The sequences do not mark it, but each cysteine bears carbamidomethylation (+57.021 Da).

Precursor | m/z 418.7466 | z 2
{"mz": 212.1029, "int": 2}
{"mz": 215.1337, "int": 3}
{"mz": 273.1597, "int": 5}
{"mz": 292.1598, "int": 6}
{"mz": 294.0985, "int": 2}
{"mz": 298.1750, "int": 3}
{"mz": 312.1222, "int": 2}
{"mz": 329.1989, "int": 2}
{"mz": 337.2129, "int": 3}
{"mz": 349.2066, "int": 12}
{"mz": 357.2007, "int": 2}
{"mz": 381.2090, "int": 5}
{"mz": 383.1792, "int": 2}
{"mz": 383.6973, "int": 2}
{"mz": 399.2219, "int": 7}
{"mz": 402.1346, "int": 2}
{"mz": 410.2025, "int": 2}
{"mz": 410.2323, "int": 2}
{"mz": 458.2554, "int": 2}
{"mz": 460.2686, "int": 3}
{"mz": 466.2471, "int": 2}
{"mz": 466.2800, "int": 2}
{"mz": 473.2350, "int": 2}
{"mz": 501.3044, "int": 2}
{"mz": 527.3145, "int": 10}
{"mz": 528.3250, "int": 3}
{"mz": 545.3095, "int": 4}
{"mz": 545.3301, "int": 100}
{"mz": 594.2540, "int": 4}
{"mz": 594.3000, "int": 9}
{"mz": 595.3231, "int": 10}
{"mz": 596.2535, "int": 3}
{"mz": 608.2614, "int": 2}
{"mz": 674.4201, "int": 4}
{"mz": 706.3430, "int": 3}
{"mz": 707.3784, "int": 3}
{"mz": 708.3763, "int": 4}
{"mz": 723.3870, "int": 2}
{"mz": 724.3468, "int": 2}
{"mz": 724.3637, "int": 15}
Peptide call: YKPVTTK
Chance of being right: 0.70
Lower-ranked matches: another sequence or form (0.30)
Neutral mass: 835.479 Da
Ion assignments: 292.1598: b2, 298.1750: int(PVT), 337.2129: y6²⁺, 349.2066: y3, 399.2219: int(PVTT), 410.2323: prec-NH3²⁺, 527.3145: y5-H2O, 545.3301: y5

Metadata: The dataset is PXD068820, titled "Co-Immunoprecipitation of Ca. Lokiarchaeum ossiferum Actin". Sample origin: Candidatus Lokiarchaeum ossiferum. Experimental condition: material: formaldehyde-crosslinked cell lysate; treatment: anti-Lokiactin antibody pull-down; extract: immunoprecipitation, on-bead digest. Proteins were cut into peptides with trypsin. Spectra were acquired on timsTOF HT.